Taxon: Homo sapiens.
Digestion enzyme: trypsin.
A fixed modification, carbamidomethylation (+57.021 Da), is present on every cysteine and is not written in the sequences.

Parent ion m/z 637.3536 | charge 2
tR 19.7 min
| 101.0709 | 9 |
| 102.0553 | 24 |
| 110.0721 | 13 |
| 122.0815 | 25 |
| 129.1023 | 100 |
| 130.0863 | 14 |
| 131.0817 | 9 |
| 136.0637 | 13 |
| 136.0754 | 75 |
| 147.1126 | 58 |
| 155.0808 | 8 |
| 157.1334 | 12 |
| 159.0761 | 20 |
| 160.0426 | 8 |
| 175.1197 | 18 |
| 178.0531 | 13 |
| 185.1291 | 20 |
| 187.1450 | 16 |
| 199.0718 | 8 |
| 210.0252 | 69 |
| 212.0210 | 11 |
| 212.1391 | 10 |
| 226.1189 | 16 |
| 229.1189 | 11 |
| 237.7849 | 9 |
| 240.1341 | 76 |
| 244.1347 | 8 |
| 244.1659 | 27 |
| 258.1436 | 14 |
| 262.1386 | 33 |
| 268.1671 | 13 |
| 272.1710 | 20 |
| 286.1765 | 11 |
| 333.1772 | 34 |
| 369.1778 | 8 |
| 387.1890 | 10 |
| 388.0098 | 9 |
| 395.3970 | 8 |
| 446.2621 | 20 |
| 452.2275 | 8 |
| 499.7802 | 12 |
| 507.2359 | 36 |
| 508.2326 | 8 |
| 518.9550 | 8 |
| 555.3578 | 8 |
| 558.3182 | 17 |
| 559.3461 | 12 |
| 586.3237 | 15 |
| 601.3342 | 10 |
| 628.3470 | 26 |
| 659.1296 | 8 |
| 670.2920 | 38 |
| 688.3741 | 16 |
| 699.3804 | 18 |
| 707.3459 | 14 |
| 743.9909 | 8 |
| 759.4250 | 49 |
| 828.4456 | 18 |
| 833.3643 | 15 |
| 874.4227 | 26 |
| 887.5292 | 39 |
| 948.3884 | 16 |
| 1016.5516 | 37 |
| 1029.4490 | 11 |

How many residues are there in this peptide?
It has 12 residues.

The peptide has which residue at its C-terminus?
That is lysine (K).

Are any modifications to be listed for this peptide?
No reportable modification.

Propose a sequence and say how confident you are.
GTVEKAEIIADK [confident]

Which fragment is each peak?
ion	m/z
y1+	147.1126
y2+	262.1386
y3+	333.1772
y4+	446.2621
y5+	559.3461
y6+	688.3741
y7+	759.4250
y8+	887.5292
y9+	1016.5516
y10++	558.3182
b2+	159.0761
b3+	258.1436
b4+	387.1890
b6+	586.3237
b8+	828.4456
y1-H2O+	129.1023
y1-NH3+	130.0863
y9-H2O++	499.7802
b3-H2O+	240.1341
b4-H2O+	369.1778
a2+	131.0817
parent-H2O++	628.3470
imm E	102.0553

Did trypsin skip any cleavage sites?
1; cleavage was missed after K5.

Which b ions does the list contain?
b2, b3, b4, b6 and b8.

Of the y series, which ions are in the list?
y1, y2, y3, y4, y5, y6, y7, y8, y9 and y10.

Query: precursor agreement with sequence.
Using the theoretical m/z of 637.3535, one obtains an error of +0.1 ppm.